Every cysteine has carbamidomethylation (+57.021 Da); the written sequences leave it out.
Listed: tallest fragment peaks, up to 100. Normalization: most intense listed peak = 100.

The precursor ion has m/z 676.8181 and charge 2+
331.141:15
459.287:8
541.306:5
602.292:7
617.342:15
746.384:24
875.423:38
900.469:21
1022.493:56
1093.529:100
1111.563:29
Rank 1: MQAFEESAGLNR
ID confidence: strong, 90%
Molecular formula: C56H89N17O20S; Mass error: +1.9 ppm; Explained intensity: 80%; Bond coverage: 5 of 11; Measured neutral mass: 1351.622 Da
Assignments: 617.34 y6, 746.38 y7, 875.42 y8, 1022.49 y9, 1093.53 y10, 331.14 b3, 602.29 y11-H2O++

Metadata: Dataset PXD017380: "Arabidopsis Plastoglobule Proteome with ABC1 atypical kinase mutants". The sample was sourced from Arabidopsis thaliana. Sample details: strain: Col-0; time: 2.5 weeks growth; medium: soil, 16 hour photoperiod. For digestion, trypsin was used. Instrument = Q Exactive.